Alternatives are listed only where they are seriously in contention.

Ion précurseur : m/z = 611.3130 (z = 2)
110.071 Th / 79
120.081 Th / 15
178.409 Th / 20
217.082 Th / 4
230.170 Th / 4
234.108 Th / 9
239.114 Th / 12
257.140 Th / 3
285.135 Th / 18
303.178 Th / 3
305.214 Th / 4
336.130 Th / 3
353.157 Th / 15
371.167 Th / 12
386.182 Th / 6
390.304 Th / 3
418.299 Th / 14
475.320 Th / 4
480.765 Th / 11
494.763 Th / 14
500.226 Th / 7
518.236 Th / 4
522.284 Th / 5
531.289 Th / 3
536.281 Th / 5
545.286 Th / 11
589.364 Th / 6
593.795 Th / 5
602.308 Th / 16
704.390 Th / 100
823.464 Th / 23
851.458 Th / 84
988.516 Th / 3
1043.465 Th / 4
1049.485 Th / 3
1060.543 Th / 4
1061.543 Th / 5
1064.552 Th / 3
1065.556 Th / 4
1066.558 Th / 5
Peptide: (+304.21)-LGNDFHTN (99%)
Mods: a TMTpro tag on the N-terminus; Chemical formula: C47[13C]7H81N13[15N]2O17; Monoisotopic mass: 1220.6110 Da; Mass error: +0.3 ppm; Share of listed intensity explained: 85%; Cleavages seen: 7 of 7; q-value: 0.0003; Measured neutral mass: 1220.611 Da; Peptide ends: one end was not made by the enzyme; Order taken from the database: none
Fragment assignments: immonium H = 110.071; immonium F = 120.081; y2-NH3 = 217.082; y2 = 234.108; internal-HT = 239.114; internal-FH-CO = 257.140; internal-FH = 285.135; tag ion = 305.214; y3-H2O = 353.157; y3 = 371.167; internal-FHT = 386.182; a1 = 390.304; b1 = 418.299; b2 = 475.320; b6++ = 494.763; y4-H2O = 500.226; y4 = 518.236; b7-H2O++ = 536.281; b7++ = 545.286; b3 = 589.364; precursor-H2O++ = 602.308; b4 = 704.390; a5 = 823.464; b5 = 851.458; b6 = 988.516

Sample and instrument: The sample comes from Homo sapiens. Sample conditions: strain: HCT116; material: cell lysate; extract: soluble fraction after 48-58 °C heat gradient; multiplexed treatments: water control, O-acetyl-ADP-ribose, ADP-ribose, nicotinamide, NAD, AMP (1 mM each). The protein sample was treated with trypsin for digestion. MS2 spectra: HCD, acquired on Orbitrap Fusion Lumos.